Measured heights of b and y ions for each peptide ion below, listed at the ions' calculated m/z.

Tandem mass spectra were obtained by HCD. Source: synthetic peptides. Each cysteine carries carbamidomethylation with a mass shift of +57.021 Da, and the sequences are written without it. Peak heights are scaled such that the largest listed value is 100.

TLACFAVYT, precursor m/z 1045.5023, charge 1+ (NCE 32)
215.139	100	b2
283.129	26	y2
286.176	92	b3
446.207	53	b4
593.275	41	b5
664.312	62	b6
763.381	14	b7
926.444	2	b8

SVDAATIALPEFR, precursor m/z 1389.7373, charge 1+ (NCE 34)
175.119	26	y1
302.135	5	b3
322.187	49	y2
373.172	7	b4
444.209	8	b5
545.257	13	b6
548.283	29	y4
658.341	6	b7
661.367	9	y5
729.378	8	b8
732.404	11	y6
842.462	1	b9
845.488	6	y7
946.536	4	y8
1017.573	5	y9
1088.610	100	y10
1203.637	3	y11

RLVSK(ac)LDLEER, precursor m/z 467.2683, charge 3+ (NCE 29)
175.119	12	y1
270.192	3	b2
273.648	1	y4²⁺
304.162	21	y2
313.703	6	b5²⁺
369.261	21	b3
427.758	1	b7²⁺
433.204	33	y3
472.756	1	y7²⁺
546.288	49	y4
626.398	78	b5
661.315	100	y5
739.482	8	b6
774.399	32	y6
854.509	20	b7

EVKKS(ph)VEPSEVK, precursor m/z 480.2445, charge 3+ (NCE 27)
147.113	19	y1
229.118	5	b2
246.181	40	y2
280.158	23	y5²⁺
357.213	2	b3
440.712	7	b7²⁺
462.256	7	y4
485.308	2	b4
532.755	2	b9²⁺
541.760	4	y9²⁺
559.309	100	y5
597.276	9	b10²⁺
605.808	16	y10²⁺
652.307	3	b5
655.342	4	y11²⁺
688.351	9	y6
787.420	3	y7
880.418	2	b7

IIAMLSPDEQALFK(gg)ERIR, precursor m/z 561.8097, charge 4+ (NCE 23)
227.175	52	b2
298.213	13	b3
429.253	13	b4
481.780	7	y6²⁺
538.322	18	y7²⁺
539.290	80	y12³⁺
542.337	16	b5
568.301	30	y13³⁺
573.841	31	y8²⁺
605.995	17	y14³⁺
629.369	12	b6
637.870	24	y9²⁺
649.675	9	y15³⁺
673.354	42	y16³⁺
702.391	14	y10²⁺
759.905	13	y11²⁺
808.431	100	y12²⁺
841.449	7	b8
851.947	67	y13²⁺
908.489	70	y14²⁺

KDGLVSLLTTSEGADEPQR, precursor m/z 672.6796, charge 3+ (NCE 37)
175.119	22	y1
200.619	3	y3²⁺
244.129	12	b2
301.151	1	b3
303.178	4	y2
357.213	7	b7²⁺
400.230	91	y3
413.755	1	b8²⁺
414.235	7	b4
464.279	5	b9²⁺
513.303	18	b5
529.273	78	y4
600.335	17	b6
644.300	42	y5
713.419	53	b7
715.337	19	y6
772.358	100	y7
826.503	25	b8
901.401	27	y8
927.551	6	b9
988.433	28	y9
1028.599	1	b10
1089.481	13	y10
1115.631	1	b11
1190.528	8	y11